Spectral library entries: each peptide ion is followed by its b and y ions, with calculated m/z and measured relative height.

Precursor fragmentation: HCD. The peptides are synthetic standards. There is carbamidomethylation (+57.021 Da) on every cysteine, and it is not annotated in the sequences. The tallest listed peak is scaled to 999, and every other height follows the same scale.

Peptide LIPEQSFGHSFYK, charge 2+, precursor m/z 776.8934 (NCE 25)
  147.1128 ... 20 = y1
  227.1754 ... 40 = b2
  310.1761 ... 10 = y2
  544.2766 ... 20 = y4
  615.2829 ... 10 = y10^2+
  663.8093 ... 999 = y11^2+
  720.3513 ... 20 = y12^2+
  738.3569 ... 20 = y6
  885.4254 ... 20 = y7
  972.4574 ... 40 = y8
  1100.5160 ... 30 = y9
  1229.5586 ... 10 = y10
  1326.6113 ... 120 = y11

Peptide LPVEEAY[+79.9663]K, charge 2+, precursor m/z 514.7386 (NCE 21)
  147.1128 ... 10 = y1
  211.1441 ... 120 = b2
  310.2125 ... 60 = b3
  390.1425 ... 10 = y2
  409.6702 ... 70 = y6^2+
  439.2551 ... 40 = b4
  458.1966 ... 999 = y7^2+
  461.1796 ... 40 = y3
  568.2977 ... 10 = b5
  590.2222 ... 50 = y4
  719.2648 ... 120 = y5
  818.3332 ... 240 = y6
  882.3645 ... 20 = b7
  915.3859 ... 150 = y7

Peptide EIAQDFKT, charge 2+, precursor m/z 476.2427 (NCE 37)
  120.0655 ... 390 = y1
  243.1339 ... 190 = b2
  248.1605 ... 999 = y2
  395.2289 ... 470 = y3
  510.2558 ... 460 = y4
  638.3144 ... 180 = y5
  709.3515 ... 599 = y6
  822.4356 ... 40 = y7